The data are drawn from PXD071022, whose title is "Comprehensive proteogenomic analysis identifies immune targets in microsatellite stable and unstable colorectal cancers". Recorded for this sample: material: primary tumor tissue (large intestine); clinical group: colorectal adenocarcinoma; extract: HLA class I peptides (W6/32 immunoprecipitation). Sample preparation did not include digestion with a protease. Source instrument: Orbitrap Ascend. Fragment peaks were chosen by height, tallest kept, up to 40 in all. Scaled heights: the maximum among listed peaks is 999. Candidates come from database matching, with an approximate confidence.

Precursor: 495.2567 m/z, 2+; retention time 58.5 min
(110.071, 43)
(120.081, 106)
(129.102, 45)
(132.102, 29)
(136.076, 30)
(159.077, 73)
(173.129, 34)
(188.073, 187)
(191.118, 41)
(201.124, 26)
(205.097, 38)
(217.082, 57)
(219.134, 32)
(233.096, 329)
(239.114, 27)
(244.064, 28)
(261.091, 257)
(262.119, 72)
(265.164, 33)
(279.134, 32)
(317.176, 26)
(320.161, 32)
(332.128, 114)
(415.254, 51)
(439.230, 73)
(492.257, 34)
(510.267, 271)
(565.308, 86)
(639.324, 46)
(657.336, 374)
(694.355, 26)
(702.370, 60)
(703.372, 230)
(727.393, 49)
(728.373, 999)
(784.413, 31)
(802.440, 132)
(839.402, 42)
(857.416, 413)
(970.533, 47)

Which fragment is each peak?
132.102 y1 | 219.134 y2 | 239.114 b2 | 510.267 b5 | 657.336 b6 | 201.124 y2-H2O | 492.257 b5-H2O | 639.324 b6-H2O | 320.161 ATF internal | 110.071 H immonium | 120.081 F immonium

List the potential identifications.
1) HTVATFNSI	0.98
Likely also present: MEAFATRY (2+), giving 261.091 b2 | 332.128 b3 | 439.230 y3 | 728.373 y6 | 857.416 y7